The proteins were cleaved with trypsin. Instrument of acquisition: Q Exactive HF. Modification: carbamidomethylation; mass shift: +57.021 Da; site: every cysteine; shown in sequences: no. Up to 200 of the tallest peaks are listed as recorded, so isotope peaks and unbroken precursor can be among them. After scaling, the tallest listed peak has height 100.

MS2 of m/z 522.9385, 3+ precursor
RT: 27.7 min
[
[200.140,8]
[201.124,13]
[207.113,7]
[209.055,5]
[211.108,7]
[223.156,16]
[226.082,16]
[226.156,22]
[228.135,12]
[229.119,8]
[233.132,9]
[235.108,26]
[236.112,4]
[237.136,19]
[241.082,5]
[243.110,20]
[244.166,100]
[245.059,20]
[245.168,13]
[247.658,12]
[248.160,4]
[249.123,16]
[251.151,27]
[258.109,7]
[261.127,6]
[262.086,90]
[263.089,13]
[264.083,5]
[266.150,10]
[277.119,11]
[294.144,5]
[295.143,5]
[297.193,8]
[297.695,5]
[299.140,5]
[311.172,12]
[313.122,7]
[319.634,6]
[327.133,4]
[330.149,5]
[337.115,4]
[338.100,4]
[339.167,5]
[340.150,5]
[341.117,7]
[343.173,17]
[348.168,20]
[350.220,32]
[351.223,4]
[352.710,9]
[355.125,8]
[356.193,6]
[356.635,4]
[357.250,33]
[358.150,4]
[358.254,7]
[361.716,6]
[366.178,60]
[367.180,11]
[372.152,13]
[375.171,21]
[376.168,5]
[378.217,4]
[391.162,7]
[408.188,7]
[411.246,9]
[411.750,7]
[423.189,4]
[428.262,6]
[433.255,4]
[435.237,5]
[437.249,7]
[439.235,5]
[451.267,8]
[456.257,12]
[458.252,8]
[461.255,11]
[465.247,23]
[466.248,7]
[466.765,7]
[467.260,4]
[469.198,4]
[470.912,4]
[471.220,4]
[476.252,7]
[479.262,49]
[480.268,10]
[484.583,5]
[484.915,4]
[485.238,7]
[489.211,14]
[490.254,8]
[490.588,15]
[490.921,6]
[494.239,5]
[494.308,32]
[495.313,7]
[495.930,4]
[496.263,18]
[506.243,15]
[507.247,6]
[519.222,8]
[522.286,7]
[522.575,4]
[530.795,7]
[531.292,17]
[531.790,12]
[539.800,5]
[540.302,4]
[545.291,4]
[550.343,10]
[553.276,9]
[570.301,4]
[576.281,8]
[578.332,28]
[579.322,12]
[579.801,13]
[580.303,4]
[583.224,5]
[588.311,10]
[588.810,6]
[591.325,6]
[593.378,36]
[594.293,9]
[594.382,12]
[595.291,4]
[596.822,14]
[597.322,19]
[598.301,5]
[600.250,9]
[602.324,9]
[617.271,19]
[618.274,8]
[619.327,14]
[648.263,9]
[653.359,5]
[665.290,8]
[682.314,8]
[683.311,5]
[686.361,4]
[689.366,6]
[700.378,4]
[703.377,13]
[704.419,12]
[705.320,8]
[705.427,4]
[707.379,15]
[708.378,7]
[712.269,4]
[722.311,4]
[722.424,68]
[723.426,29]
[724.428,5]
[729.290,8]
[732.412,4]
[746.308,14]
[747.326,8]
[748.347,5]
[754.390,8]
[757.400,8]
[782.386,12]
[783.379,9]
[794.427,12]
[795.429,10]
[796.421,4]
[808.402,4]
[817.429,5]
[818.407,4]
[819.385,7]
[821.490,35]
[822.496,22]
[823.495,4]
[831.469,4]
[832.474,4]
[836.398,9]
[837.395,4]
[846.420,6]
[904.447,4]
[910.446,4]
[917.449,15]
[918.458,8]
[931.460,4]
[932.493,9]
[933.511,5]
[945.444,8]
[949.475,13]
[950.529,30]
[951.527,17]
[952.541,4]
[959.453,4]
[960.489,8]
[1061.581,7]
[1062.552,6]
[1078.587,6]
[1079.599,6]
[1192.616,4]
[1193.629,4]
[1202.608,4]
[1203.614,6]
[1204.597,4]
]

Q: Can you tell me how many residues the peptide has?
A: The peptide is 13 residues long.

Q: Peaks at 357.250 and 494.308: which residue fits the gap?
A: Delta = 137.058; match: histidine (H) (residue mass 137.059).

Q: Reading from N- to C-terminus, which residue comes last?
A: That is lysine (K).

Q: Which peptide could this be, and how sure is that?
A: NM[+15.9949]INQEVEVHLPK [0.99]

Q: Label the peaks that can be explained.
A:
y2+ 244.166
y3+ 357.250
y4+ 494.308
y4++ 247.658
y5+ 593.378
y5++ 297.193
y6+ 722.424
y6++ 361.716
y7+ 821.490
y7++ 411.246
y8+ 950.529
y9+ 1078.587
y9++ 539.800
y10++ 596.822
y11++ 653.359
b2+ 262.086
b3+ 375.171
b4+ 489.211
b5+ 617.271
b6+ 746.308
y2-H2O+ 226.156
y6-H2O++ 352.710
y8-NH3+ 933.511
y8-H2O++ 466.765
y8-NH3++ 467.260
y9-H2O++ 530.795
y9-NH3++ 531.292
y10-NH3++ 588.311
b2-NH3+ 245.059
b3-CH4SO+ 311.172
b5-CH4SO+ 553.276
b5-NH3+ 600.250
b6-CH4SO+ 682.314
b6-NH3+ 729.290
internal EVH-H2O 348.168
internal VHL 350.220
internal INQ 356.193
internal EVH 366.178
internal NQE 372.152
internal VEVH 465.247
internal NQEV 471.220
internal EVHL 479.262
internal INQE 485.238
y2+ M+1 245.168
y4++ M+1 248.160
b2+ M+1 263.089
y5++ M+1 297.695
internal VHL M+1 351.223
y3+ M+1 358.254
internal EVH M+1 367.180
y7++ M+1 411.750
internal VEVH M+1 466.248
internal EVHL M+1 480.268
y4+ M+1 495.313
y9-NH3++ M+1 531.790
y9++ M+1 540.302
y10-NH3++ M+1 588.810
y5+ M+1 594.382
y10++ M+1 597.322
b5+ M+1 618.274
y6+ M+1 723.426
y6+ M+2 724.428
y7+ M+1 822.496
y7+ M+2 823.495
y8+ M+1 951.527
y9+ M+1 1079.599

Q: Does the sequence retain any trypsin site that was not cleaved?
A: Zero missed sites.